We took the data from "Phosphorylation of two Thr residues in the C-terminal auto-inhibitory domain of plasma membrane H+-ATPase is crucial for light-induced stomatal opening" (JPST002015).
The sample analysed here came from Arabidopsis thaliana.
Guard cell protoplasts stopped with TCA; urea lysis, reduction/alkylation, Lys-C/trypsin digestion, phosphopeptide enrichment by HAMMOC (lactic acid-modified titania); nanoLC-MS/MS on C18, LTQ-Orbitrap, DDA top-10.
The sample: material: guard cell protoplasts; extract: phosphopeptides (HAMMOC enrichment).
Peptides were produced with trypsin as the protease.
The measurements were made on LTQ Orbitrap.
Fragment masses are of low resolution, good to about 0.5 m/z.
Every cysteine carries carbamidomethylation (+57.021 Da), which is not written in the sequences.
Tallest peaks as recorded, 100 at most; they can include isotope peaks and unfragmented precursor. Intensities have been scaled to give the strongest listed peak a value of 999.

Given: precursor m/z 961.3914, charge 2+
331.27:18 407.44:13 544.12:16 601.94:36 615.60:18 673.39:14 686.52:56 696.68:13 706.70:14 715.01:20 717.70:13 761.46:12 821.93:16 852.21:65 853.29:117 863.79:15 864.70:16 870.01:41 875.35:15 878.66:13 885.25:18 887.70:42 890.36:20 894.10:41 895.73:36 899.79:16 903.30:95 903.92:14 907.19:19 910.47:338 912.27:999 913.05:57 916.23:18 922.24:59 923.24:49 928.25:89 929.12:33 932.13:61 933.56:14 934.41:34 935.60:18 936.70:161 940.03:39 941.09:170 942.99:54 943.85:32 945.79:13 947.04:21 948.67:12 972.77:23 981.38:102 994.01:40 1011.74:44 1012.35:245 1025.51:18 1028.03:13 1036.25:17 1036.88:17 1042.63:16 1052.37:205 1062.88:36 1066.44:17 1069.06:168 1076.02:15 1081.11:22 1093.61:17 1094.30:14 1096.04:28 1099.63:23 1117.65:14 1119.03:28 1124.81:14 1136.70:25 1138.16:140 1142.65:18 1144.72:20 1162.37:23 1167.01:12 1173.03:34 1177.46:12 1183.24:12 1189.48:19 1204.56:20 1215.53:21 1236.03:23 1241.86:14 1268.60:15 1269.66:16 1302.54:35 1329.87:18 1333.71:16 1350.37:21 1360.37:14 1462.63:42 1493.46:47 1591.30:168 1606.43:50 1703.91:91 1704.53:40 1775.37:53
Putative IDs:
1. [Acetyl]-MESTESYAAGS[Phospho]PEELAK (confident, 99%)
PTMs: acetylation on the N-terminus and phosphorylation on S11
Molecular formula: C77H121N18O35PS
Explained intensity: 58%
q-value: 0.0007
Precursor neutral mass: 1920.768 Da
Order not fixed by the main ion series: M1-E5, P12-E13, A16-K17
Ion assignments: 601.94 -> b5-H2O+; 686.52 -> y6+; 852.21 -> b7-H2O+; 853.29 -> y7+; 910.47 -> y8+; 912.27 -> p-H3PO4++; 941.09 -> b8+; 981.38 -> y9+; 1012.35 -> b9+; 1052.37 -> y10+; 1069.06 -> b10+; 1138.16 -> b11-H3PO4+; 1204.56 -> y12-H3PO4+; 1215.53 -> y11+; 1302.54 -> y12+; 1462.63 -> b13+; 1493.46 -> b14-H3PO4+; 1591.30 -> b14+; 1606.43 -> b15-H3PO4+; 1704.53 -> b15+